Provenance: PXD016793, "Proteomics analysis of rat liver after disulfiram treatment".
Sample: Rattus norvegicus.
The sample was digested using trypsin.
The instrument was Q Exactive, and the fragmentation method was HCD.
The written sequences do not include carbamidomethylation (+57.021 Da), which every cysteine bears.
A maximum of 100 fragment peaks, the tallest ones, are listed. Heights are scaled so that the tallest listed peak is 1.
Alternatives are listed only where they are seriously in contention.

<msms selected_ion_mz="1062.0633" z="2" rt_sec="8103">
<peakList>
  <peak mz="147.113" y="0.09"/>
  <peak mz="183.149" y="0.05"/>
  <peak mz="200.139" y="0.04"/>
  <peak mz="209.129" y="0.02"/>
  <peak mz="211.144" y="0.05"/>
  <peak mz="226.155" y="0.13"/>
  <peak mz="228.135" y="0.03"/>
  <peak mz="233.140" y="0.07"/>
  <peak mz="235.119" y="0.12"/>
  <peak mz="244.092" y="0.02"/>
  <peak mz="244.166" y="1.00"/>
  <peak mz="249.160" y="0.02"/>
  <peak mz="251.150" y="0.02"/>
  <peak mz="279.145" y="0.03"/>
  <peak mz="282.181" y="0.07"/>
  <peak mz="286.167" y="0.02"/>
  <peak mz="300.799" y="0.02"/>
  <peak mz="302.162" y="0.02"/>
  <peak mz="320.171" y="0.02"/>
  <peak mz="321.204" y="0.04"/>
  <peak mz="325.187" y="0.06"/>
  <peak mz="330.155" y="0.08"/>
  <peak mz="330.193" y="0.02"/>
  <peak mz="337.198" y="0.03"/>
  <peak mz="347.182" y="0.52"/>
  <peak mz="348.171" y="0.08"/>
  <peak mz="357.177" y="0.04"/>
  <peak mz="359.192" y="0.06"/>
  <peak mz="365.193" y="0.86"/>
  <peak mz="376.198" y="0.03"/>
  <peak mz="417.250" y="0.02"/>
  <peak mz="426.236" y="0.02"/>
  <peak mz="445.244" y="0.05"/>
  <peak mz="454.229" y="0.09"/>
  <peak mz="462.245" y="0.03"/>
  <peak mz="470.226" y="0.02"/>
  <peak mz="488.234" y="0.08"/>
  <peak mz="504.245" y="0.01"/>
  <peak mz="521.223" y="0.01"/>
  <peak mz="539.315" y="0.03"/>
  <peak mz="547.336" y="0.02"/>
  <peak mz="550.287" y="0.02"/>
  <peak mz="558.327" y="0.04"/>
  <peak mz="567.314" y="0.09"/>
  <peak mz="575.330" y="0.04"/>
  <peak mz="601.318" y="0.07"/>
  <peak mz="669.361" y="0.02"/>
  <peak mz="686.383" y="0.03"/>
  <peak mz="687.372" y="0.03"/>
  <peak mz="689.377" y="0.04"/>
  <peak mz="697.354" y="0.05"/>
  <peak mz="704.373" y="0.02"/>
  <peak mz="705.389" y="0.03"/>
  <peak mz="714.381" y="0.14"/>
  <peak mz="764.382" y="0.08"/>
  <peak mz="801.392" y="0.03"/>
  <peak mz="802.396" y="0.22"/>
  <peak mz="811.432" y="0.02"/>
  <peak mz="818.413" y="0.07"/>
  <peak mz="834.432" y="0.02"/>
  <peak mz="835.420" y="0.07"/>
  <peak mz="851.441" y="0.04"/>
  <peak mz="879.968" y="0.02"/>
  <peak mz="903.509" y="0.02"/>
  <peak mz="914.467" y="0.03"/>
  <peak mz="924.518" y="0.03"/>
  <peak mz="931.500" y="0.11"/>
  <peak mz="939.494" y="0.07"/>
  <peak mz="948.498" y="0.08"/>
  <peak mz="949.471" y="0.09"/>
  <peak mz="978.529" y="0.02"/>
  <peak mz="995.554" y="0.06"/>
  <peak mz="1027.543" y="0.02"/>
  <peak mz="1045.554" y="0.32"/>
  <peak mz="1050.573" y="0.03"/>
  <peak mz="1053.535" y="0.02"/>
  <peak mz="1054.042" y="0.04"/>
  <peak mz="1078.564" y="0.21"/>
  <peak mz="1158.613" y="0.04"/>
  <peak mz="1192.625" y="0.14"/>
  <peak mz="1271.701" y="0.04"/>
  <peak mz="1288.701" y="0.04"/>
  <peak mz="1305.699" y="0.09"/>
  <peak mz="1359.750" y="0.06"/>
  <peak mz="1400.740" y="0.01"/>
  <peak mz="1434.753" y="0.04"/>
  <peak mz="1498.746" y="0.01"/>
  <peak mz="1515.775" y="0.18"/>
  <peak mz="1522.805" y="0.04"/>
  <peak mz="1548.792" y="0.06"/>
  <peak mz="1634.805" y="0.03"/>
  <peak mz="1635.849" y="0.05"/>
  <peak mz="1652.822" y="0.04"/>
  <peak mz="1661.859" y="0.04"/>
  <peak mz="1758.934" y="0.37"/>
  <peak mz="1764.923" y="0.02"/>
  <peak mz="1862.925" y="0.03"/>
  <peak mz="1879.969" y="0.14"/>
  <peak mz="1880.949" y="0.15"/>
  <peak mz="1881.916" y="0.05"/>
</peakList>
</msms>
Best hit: NLHPLNELFPLAYIEDPK
Assignment confidence: 0.99
Also possible: none found
Modifications: none
Elemental formula: C100H151N23O28
Precursor error: +1.0 ppm
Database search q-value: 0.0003
Precursor neutral mass: 2122.112 Da
Peaks accounted for: 147.11 (y1 +K); 244.17 (y2 +P); 359.19 (y3 +D); 488.23 (y4 +E); 601.32 (y5 +I); 764.38 (y6 +Y); 835.42 (y7 +A); 948.50 (y8 +L); 1045.55 (y9 +P); 1192.63 (y10 +F); 1305.70 (y11 +L); 1434.75 (y12 +E); 1548.79 (y13 +N); 1758.93 (y15 +PL); 879.97 (y15++); 228.14 (b2 +NL); 365.19 (b3 +H); 462.25 (b4 +P); 575.33 (b5 +L); 689.38 (b6 +N); 818.41 (b7 +E); 931.50 (b8 +L); 1078.56 (b9 +F); 1288.70 (b11 +PL); 1359.75 (b12 +A); 1522.81 (b13 +Y); 1764.92 (b15 +IE); 1879.97 (b16 +D); 226.16 (y2-H2O); 470.23 (y4-H2O); 1027.54 (y9-H2O); 939.49 (y16-H2O++); 347.18 (b3-H2O); 801.39 (b7-NH3); 914.47 (b8-NH3); 1862.93 (b16-NH3); 200.14 (a2); 337.20 (a3); 547.34 (a5); 903.51 (a8); 1050.57 (a9); 183.15 (PL-CO internal); 211.14 (PL internal); 235.12 (HP internal); 244.09 (NE internal); 251.15 (LH internal); 282.18 (PLA internal); 325.19 (PLN internal); 357.18 (LNE internal); 445.24 (PLAY internal); 454.23 (PLNE internal); 504.25 (NELF internal); 521.22 (YIED internal); 558.33 (PLAYI internal); 567.31 (PLNEL internal); 687.37 (PLAYIE internal); 714.38 (PLNELF internal)